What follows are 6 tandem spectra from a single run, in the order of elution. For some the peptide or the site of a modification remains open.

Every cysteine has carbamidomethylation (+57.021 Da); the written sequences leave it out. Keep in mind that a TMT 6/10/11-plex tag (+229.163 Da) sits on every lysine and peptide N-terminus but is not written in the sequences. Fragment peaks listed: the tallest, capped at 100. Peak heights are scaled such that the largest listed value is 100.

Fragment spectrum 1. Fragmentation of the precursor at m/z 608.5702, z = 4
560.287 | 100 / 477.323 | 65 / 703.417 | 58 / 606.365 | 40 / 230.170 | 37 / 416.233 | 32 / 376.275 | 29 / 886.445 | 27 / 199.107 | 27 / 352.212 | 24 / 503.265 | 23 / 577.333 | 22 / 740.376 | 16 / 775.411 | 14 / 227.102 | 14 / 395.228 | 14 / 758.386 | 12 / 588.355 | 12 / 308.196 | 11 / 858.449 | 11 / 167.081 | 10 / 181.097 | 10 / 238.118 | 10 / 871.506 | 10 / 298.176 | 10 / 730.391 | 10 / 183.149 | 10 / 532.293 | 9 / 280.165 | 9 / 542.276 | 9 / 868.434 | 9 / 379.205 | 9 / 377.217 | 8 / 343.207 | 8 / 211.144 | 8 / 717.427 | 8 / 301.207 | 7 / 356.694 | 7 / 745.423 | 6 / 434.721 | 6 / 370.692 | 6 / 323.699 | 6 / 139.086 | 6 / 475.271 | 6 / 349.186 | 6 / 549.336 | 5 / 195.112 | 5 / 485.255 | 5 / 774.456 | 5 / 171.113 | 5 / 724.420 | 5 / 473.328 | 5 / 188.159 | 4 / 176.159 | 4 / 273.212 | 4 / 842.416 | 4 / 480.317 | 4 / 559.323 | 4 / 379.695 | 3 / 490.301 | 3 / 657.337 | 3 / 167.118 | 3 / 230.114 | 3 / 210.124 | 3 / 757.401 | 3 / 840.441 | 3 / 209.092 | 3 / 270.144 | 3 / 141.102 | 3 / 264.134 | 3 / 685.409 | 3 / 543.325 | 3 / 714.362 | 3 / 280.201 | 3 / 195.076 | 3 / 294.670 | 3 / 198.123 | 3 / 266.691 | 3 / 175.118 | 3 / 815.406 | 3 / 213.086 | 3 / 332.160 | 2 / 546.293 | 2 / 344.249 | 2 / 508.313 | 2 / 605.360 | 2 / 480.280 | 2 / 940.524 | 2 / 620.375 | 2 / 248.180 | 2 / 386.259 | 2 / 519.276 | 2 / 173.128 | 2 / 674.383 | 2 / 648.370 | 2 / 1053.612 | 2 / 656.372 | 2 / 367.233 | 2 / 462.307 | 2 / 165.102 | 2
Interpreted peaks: internal PP-CO (167.12); internal PT-CO (171.11); internal PT-H2O (181.10); internal PL-CO (183.15); internal PP (195.11); internal PT (199.11); internal PE-H2O (209.09); internal PL (211.14); internal PE (227.10); internal TQ (230.11); cleaved tag (230.17); a1 (273.21); internal PLS-H2O (280.17); internal PLS (298.18); b1 (301.21); internal PPL (308.20); y4-H2O(2+) (343.21); y4(2+) (352.21); y1 (376.28); internal PPLS (395.23); b2 (416.23); a3 (475.27); y2 (477.32); b3-H2O (485.26); b3 (503.27); internal PPLSL (508.31); a4 (532.29); b4-H2O (542.28); b4 (560.29); y3-H2O (588.36); y3 (606.37); b5 (657.34); y4-H2O (685.41); y4 (703.42); y12-H3PO4(2+) (724.42); a6 (730.39); b6-H2O (740.38); b6 (758.39); y5 (774.46); a7 (858.45); b7-H2O (868.43); y6 (871.51); b7 (886.45); y7-H3PO4 (940.52); y8-H3PO4 (1053.61)
Proposed peptide: ADSGPTQPPLSLS[Phospho]PAPETK [strong]; ADSGPTQPPLS[Phospho]LSPAPETK [very weak]
Positional isomers that this scan does not fully resolve.
Chemical formula: C98[13C]8H174N23[15N]2O37P | Calculated monoisotopic mass: 2430.2449 Da | Explained intensity: 75% | Bond coverage: 13 of 18 | Protein match: Protein transport protein Sec16A (SEC16A, O15027) | Species: Homo sapiens | Measured neutral mass: 2430.252 Da

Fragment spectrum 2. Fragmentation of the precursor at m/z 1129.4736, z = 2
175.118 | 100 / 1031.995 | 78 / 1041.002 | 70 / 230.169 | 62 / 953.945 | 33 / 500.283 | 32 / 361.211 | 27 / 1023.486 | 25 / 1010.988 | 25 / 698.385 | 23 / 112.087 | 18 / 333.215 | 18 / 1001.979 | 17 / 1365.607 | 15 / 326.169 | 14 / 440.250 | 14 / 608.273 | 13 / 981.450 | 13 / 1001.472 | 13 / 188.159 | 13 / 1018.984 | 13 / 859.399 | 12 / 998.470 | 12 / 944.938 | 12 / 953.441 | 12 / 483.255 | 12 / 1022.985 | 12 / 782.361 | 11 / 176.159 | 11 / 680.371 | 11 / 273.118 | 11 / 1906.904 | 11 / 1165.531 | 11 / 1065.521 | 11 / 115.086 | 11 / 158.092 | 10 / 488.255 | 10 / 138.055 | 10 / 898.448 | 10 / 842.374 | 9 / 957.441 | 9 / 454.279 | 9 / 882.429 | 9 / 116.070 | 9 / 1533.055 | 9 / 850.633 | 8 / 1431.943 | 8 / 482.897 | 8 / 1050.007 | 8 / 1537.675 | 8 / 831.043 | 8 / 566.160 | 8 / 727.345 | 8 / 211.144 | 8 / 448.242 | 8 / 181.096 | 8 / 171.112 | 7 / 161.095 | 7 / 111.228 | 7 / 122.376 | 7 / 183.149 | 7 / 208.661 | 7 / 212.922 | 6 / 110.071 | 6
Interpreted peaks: imm(R-NH3) (112.09); y1-NH3 (158.09); y1 (175.12); cleaved tag (230.17); y2-NH3 (273.12); internal PLD (326.17); a1 (333.22); b1 (361.21); b2 (448.24); y4-NH3 (483.26); y4 (500.28); b3 (608.27); y6-H2O (680.37); y6 (698.39); b5 (842.37); y8-H3PO4 (898.45); b6-NH3 (981.45); b6 (998.47)
Proposed peptide: MSCFSRPS[Phospho]MS[Phospho]PTPLDR [strong]; MSCFSRPS[Phospho]MSPT[Phospho]PLDR [very weak]
Positional isomers that this scan does not fully resolve.
Chemical formula: C85[13C]4H147N24[15N]O33P2S3 | Calculated monoisotopic mass: 2256.9335 Da | Explained intensity: 39% | Bond coverage: 8 of 15 | Protein match: Serine/arginine repetitive matrix protein 2 (SRRM2, Q9UQ35) | Species: Homo sapiens | Measured neutral mass: 2256.933 Da

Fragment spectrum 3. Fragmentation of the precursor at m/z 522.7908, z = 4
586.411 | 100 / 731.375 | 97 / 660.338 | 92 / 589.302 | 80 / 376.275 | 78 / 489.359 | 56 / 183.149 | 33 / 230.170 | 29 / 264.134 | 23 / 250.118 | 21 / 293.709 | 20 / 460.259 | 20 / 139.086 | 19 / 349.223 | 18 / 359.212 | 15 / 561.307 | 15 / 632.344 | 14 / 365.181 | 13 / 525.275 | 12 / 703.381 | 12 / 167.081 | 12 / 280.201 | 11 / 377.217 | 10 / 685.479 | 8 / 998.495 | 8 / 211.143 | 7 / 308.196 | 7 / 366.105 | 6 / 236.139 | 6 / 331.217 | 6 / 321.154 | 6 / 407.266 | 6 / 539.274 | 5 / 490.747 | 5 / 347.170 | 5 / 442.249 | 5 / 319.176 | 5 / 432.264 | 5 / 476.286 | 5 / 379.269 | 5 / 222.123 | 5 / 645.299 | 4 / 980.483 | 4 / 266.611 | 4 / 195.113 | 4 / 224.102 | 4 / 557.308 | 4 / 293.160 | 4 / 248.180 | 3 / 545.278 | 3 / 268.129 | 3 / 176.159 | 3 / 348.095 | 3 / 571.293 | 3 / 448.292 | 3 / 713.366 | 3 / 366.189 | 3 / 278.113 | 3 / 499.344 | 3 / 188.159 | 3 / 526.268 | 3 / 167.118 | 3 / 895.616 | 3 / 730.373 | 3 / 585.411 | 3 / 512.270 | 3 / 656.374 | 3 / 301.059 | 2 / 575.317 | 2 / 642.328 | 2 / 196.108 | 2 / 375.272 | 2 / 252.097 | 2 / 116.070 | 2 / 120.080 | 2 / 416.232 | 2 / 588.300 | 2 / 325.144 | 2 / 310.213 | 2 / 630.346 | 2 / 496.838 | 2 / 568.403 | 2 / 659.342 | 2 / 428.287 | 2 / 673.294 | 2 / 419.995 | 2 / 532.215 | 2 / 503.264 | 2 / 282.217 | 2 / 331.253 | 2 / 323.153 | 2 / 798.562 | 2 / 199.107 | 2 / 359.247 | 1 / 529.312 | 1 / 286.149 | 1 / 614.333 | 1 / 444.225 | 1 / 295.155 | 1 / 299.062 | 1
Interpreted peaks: internal PP-CO (167.12); internal PI-CO (183.15); internal PP (195.11); internal PT (199.11); internal PI (211.14); cleaved tag (230.17); y3(2+) (293.71); internal PPI (308.20); internal PIV (310.21); a1 (331.22); internal PTS[Phospho]-H2O (348.10); b1 (359.21); y1-NH3 (359.25); internal PTS[Phospho] (366.11); y1 (376.28); internal PPIV (407.27); a2 (432.26); b2-H2O (442.25); b2 (460.26); y2 (489.36); y7(2+) (496.84); a3 (561.31); y3-H2O (568.40); b3-H2O (571.29); y3 (586.41); b3 (589.30); a4 (632.34); b4-H2O (642.33); b4 (660.34); internal PTS[Phospho]PPI (673.29); y4 (685.48); a5 (703.38); b5-H2O (713.37); b5 (731.38); y5 (798.56); y6 (895.62); b8-H3PO4 (998.50)
Proposed peptide: ETEAAPTS[Phospho]PPIVPLK [moderate]; ETEAAPT[Phospho]SPPIVPLK [very weak]
Positional isomers that this scan does not fully resolve.
Protein match: KAT8 regulatory NSL complex subunit 1 (KANSL1, Q7Z3B3) | Species: Homo sapiens | Measured neutral mass: 2087.134 Da

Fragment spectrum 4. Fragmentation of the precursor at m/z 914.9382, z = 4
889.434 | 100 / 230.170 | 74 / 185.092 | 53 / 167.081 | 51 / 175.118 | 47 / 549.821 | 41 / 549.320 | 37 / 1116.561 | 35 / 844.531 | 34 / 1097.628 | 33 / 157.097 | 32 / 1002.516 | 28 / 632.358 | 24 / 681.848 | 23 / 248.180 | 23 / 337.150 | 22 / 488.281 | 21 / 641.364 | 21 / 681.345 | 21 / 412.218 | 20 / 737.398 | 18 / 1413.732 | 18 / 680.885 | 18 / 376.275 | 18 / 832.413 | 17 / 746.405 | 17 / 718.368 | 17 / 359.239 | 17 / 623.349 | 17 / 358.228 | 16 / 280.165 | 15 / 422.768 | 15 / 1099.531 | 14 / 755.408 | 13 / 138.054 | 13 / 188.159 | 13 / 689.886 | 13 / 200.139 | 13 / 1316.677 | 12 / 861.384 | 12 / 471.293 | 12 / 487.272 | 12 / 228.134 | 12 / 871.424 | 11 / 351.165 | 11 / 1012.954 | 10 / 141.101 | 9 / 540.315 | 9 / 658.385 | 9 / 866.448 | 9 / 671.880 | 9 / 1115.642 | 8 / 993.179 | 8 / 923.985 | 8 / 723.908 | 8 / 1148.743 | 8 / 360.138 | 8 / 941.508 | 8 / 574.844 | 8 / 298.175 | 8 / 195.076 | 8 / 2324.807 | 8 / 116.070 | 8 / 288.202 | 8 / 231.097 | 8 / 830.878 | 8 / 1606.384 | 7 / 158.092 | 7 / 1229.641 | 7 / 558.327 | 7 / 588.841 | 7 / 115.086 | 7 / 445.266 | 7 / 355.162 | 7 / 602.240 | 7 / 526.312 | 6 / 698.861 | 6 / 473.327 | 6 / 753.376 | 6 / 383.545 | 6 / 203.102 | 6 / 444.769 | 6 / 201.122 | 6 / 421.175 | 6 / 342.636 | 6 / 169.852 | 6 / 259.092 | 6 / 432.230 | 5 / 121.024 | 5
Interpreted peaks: internal PS-CO (157.10); y1-NH3 (158.09); internal PS-H2O (167.08); y1 (175.12); internal PS (185.09); internal LN-CO (200.14); internal SL (201.12); internal TE-CO (203.10); internal LN (228.13); cleaved tag (230.17); internal TE (231.10); internal EE (259.09); internal PSL-H2O (280.17); y2 (288.20); internal PSL (298.18); b1 (358.23); y3 (359.24); internal TEE (360.14); internal PSLN (412.22); b3(2+) (422.77); b4(2+) (471.29); b2 (487.27); y4 (488.28); b6-H2O(2+) (549.32); b6-H2O(2+) iso1 (549.82); b6(2+) (558.33); b8-H3PO4(2+) (641.36); b8-H2O(2+) (681.35); b8-H2O(2+) iso1 (681.85); b9-H3PO4(2+) (689.89); y13-NH3(2+) (698.86); y6 (718.37); b10-H3PO4(2+) (755.41); y15-NH3(2+) (830.88); y7 (832.41); b3 (844.53); y8-H2O (871.42); y8 (889.43); y9 (1002.52); b6-H2O (1097.63); y10-NH3 (1099.53); b6 (1115.64); y10 (1116.56); y11 (1229.64); y12 (1316.68); y13 (1413.73)
Proposed peptide: QEKPSSPS[Phospho]PMPSSTPS[Phospho]PSLNLGNTEEAIR [very weak]; QEKPSSPS[Phospho]PMPSST[Phospho]PSPSLNLGNTEEAIR [very weak]; QEKPSSPS[Phospho]PMPSS[Phospho]TPSPSLNLGNTEEAIR [very weak]; QEKPSSPS[Phospho]PMPS[Phospho]STPSPSLNLGNTEEAIR [very weak]
Positional isomers that this scan does not fully resolve.
Measured neutral mass: 3655.724 Da

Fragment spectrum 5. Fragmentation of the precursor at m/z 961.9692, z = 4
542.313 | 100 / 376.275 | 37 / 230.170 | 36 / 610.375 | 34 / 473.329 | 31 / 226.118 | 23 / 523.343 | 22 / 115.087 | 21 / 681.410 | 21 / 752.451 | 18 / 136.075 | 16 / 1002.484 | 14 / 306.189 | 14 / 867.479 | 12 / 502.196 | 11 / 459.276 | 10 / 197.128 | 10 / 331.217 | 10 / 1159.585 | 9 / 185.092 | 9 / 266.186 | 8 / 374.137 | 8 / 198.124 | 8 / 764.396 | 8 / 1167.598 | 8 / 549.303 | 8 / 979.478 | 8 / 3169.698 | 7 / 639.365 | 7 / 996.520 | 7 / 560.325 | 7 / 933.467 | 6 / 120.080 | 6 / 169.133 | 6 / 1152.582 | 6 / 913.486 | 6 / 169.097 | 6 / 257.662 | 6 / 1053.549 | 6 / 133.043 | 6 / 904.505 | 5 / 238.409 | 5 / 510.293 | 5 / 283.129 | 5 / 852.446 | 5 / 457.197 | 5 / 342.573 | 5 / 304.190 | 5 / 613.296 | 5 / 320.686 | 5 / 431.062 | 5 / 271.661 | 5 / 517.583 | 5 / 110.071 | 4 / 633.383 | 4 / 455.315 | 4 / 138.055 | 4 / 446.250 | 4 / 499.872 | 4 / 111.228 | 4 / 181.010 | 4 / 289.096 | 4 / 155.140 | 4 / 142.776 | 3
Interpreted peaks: imm(F) (120.08); imm(Y) (136.08); internal PA (169.10); internal PV-CO (169.13); internal SP (185.09); internal PV (197.13); internal PQ-CO (198.12); internal PQ (226.12); cleaved tag (230.17); b1 (331.22); y1 (376.28); b2 (459.28); y2 (523.34); b3-H3PO4 (542.31); internal PPVSPA (549.30); y3 (610.38); internal PTEER (613.30); b4-H3PO4 (639.37); y4 (681.41); y5 (752.45); y6 (867.48); b6 (933.47); y7 (996.52); b7-H2O (1002.48); y8 (1159.59); y19-H3PO4(2+) (1167.60)
Proposed peptide: TQT[Phospho]PPVSPAPQPTEERLPSS[Phospho]PVYEDAASFK [weak]; TQT[Phospho]PPVS[Phospho]PAPQPTEERLPSSPVYEDAASFK [very weak]; TQT[Phospho]PPVSPAPQPTEERLPS[Phospho]SPVYEDAASFK [very weak]; TQT[Phospho]PPVSPAPQPT[Phospho]EERLPSSPVYEDAASFK [very weak]
Positional isomers that this scan does not fully resolve.
Protein match: Src substrate cortactin (CTTN, Q14247) | Species: Homo sapiens | Measured neutral mass: 3843.848 Da

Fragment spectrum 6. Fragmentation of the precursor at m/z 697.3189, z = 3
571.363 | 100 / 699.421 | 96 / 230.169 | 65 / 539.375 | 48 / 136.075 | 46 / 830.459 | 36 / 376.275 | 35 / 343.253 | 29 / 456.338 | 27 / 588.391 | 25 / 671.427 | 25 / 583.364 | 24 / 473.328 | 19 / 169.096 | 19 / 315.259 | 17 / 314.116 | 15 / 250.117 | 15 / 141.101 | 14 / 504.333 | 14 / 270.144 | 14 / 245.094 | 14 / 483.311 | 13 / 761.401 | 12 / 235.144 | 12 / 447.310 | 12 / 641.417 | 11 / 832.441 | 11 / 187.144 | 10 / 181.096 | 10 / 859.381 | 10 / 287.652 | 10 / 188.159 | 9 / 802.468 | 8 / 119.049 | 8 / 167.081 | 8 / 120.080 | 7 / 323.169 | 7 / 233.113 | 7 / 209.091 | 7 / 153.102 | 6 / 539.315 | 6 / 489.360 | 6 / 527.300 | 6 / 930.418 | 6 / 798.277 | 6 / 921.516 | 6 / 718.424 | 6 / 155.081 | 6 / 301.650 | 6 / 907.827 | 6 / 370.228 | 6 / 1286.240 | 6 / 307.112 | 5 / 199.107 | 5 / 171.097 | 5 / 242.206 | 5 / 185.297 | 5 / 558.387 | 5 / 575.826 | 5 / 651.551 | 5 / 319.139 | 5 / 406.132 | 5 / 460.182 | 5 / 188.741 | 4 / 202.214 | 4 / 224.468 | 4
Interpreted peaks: imm(Y) (136.08); cleaved tag (230.17); y2 (233.11); a1 (315.26); b1 (343.25); b2 (456.34); b3 (571.36); a4 (671.43); b4 (699.42); a5 (802.47); b5 (830.46)
Proposed peptide: ILDQMPAT[Phospho]PSSPM[Oxidation]YVD [weak]; ILDQMPATPSS[Phospho]PM[Oxidation]YVD [very weak]; ILDQMPATPSSPM[Oxidation]Y[Phospho]VD [very weak]; ILDQMPATPS[Phospho]SPM[Oxidation]YVD [very weak]
Positional isomers that this scan does not fully resolve.
Protein match: Dual specificity mitogen-activated protein kinase kinase 4 (MAP2K4, P45985) | Species: Homo sapiens | Measured neutral mass: 2088.935 Da

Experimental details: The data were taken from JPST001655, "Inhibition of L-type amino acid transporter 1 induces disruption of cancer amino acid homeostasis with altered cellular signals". The sample derives from Homo sapiens. Sample conditions: material: biliary tract cancer cells; strain: KKU-100; time: 30 min; extract: Fe(III)-IMAC phosphopeptide enrichment. The digest was prepared with trypsin. Spectrometer: Q Exactive.